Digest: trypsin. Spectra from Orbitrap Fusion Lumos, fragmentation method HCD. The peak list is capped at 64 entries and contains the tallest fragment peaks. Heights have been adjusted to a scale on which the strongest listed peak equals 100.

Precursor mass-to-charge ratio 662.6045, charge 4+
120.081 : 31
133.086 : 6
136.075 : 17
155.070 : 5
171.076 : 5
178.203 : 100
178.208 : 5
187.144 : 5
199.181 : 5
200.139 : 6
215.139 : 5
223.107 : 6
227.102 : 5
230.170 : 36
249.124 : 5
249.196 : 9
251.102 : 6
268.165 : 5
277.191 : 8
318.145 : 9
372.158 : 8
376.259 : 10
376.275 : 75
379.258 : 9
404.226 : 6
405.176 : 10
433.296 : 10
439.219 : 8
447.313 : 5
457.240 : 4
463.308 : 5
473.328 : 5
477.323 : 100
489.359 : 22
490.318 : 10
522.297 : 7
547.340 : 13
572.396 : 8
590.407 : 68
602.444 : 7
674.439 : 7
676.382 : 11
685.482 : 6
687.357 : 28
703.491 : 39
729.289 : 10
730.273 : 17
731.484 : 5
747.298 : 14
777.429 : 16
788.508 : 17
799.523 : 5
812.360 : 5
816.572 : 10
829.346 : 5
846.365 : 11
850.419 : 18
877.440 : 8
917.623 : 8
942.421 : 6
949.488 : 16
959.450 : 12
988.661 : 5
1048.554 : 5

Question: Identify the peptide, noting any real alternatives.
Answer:
1) QLM(+15.99)DNEVLMAFTSYATIILTK(+229.16) (0.99)

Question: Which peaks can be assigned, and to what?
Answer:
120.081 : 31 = immonium F
133.086 : 6 = n/a
136.075 : 17 = immonium Y
155.070 : 5 = n/a
171.076 : 5 = n/a
178.203 : 100 = n/a
178.208 : 5 = n/a
187.144 : 5 = internal TI-CO
199.181 : 5 = n/a
200.139 : 6 = n/a
215.139 : 5 = internal TI
223.107 : 6 = internal SY-CO
227.102 : 5 = n/a
230.170 : 36 = tag ion
249.124 : 5 = internal FT
249.196 : 9 = n/a
251.102 : 6 = internal SY
268.165 : 5 = n/a
277.191 : 8 = n/a
318.145 : 9 = n/a
372.158 : 8 = b(3)-NH3
376.259 : 10 = n/a
376.275 : 75 = y(1)
379.258 : 9 = n/a
404.226 : 6 = n/a
405.176 : 10 = n/a
433.296 : 10 = n/a
439.219 : 8 = n/a
447.313 : 5 = n/a
457.240 : 4 = n/a
463.308 : 5 = n/a
473.328 : 5 = n/a
477.323 : 100 = y(2)
489.359 : 22 = n/a
490.318 : 10 = n/a
522.297 : 7 = n/a
547.340 : 13 = n/a
572.396 : 8 = y(3)-H2O
590.407 : 68 = y(3)
602.444 : 7 = n/a
674.439 : 7 = n/a
676.382 : 11 = n/a
685.482 : 6 = y(4)-H2O
687.357 : 28 = n/a
703.491 : 39 = y(4)
729.289 : 10 = b(6)-H2O
730.273 : 17 = b(6)-NH3
731.484 : 5 = n/a
747.298 : 14 = b(6)
777.429 : 16 = n/a
788.508 : 17 = n/a
799.523 : 5 = n/a
812.360 : 5 = n/a
816.572 : 10 = y(5)
829.346 : 5 = b(7)-NH3
846.365 : 11 = b(7)
850.419 : 18 = n/a
877.440 : 8 = n/a
917.623 : 8 = y(6)
942.421 : 6 = b(8)-NH3
949.488 : 16 = n/a
959.450 : 12 = b(8)
988.661 : 5 = y(7)
1048.554 : 5 = n/a

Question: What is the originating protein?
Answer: Microsomal glutathione S-transferase 1 (Mgst1, Q91VS7), residues 6 to 26.